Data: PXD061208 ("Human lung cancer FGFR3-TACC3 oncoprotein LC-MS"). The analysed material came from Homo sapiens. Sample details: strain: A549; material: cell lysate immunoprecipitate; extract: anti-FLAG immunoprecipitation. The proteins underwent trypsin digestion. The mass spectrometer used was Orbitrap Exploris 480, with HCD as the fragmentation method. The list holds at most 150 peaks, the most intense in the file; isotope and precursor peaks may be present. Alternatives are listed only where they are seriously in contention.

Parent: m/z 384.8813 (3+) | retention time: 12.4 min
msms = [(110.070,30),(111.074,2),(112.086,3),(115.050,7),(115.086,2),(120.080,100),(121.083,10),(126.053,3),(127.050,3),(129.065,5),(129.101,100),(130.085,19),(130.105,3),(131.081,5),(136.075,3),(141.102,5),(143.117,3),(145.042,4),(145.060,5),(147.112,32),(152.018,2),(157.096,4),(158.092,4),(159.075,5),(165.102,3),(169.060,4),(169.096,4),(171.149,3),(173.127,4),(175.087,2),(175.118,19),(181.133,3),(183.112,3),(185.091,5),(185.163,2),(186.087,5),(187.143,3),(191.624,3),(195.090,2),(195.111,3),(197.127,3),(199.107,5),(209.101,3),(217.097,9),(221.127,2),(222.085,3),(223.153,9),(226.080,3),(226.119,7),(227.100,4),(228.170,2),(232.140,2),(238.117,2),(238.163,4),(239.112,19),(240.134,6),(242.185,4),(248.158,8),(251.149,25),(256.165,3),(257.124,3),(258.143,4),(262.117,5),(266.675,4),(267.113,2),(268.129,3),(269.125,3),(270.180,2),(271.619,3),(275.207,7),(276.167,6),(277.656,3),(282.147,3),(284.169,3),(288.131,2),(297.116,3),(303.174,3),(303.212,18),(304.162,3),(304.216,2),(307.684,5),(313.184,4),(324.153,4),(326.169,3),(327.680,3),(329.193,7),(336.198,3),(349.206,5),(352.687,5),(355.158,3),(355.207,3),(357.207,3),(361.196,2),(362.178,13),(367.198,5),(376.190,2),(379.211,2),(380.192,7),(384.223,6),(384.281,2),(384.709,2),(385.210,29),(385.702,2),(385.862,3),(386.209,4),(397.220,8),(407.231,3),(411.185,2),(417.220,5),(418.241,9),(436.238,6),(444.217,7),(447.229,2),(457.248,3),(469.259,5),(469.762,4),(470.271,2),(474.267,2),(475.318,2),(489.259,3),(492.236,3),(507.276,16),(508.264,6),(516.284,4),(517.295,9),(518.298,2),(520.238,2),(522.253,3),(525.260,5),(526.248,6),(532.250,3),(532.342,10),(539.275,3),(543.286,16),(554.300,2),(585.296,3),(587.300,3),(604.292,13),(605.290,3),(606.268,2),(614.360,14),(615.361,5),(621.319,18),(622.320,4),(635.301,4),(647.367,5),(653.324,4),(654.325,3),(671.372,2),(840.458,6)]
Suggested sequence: KSPPEPVDKR
Chance of being right: 0.90
Modified residues: none
Monoisotopic mass: 1151.6299 Da
Precursor mass error: -6.8 ppm
Bond coverage: 6 of 9
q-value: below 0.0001
From protein: Trinucleotide repeat-containing gene 18 protein (TNRC18, O15417)
Protein positions: 2374-2383
Observed mass: 1151.622 Da
Residues whose order the peaks leave open: K1-S2, P4-E5, P6-V7
Fragment assignments: 112.086 = imm. R-NH3, 157.096 = b3^2+, 158.092 = y1-NH3, 175.118 = y1, 199.107 = b2-NH3, 303.212 = y2, 304.216 = y2 13C, 307.684 = y5^2+, 313.184 = b3, 379.211 = precursor-NH3^3+, 418.241 = y3, 469.259 = y8^2+, 469.762 = y8^2+ 13C, 522.253 = b5-NH3, 539.275 = b5, 614.360 = y5, 615.361 = y5 13C, 840.458 = y7
Likely co-fragmented peptide: FNASTTK, charge 2, m/z 384.70; its peaks: 147.112 = y1, 248.158 = y2, 262.117 = b2, 349.206 = y3, 436.238 = y4, 507.276 = y5, 621.319 = y6